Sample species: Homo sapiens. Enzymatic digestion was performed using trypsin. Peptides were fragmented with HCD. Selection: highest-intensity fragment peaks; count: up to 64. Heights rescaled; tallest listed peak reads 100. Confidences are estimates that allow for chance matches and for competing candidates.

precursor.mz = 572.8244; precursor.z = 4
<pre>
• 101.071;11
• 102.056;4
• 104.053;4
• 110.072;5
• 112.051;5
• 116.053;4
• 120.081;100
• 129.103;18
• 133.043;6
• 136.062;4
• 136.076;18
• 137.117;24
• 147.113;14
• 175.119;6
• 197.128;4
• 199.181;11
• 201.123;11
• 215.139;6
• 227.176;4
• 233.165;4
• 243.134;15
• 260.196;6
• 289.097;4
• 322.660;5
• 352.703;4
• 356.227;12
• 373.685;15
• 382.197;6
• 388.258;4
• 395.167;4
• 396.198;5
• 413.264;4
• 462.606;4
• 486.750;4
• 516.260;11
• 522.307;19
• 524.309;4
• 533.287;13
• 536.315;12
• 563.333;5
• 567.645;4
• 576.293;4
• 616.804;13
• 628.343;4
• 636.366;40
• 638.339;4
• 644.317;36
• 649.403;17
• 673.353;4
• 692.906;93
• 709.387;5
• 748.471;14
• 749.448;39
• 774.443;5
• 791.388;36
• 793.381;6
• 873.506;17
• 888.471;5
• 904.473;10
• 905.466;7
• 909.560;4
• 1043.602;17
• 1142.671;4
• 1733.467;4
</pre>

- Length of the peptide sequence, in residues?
  Length: 19 residues.

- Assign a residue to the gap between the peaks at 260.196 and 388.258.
  Here the gap is 128.062, a match for glutamine (Q) with its residue mass of 128.059.

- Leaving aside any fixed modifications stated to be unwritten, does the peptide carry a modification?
  Yes (carbamidomethylation on C4).

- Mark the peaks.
  m/z 120.081: imm. F
m/z 692.906: y12++
m/z 636.366: y11++
m/z 749.448: y13++
m/z 791.388: b6+
m/z 644.317: b5+
m/z 522.307: y9++
m/z 129.103: y1-H2O+
m/z 873.506: y7+
m/z 1043.602: y9+
m/z 243.134: int(LE)
m/z 147.113: y1+
m/z 356.227: b3+
m/z 101.071: imm. Q
m/z 516.260: b4+
m/z 199.181: int(LL-CO)
m/z 904.473: b7+
m/z 215.139: int(LE-CO)
m/z 260.196: y2+
m/z 133.043: imm. C(cam)
m/z 774.443: y6+
m/z 322.660: b5++
m/z 563.333: y10-NH3++
m/z 396.198: b6++
m/z 227.176: int(LL)
m/z 1142.671: y10+
m/z 289.097: int(C[Carbamidomethyl]Q)
m/z 388.258: y3+
m/z 102.056: imm. E

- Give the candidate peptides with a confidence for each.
  KNIC[Carbamidomethyl]QFLLEVGIVKEEQLK
Assignment confidence: 99%
Alternative assignments: none in contention

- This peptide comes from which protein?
  Eukaryotic translation initiation factor 1b (EIF1B, O60739), residues 91 to 109.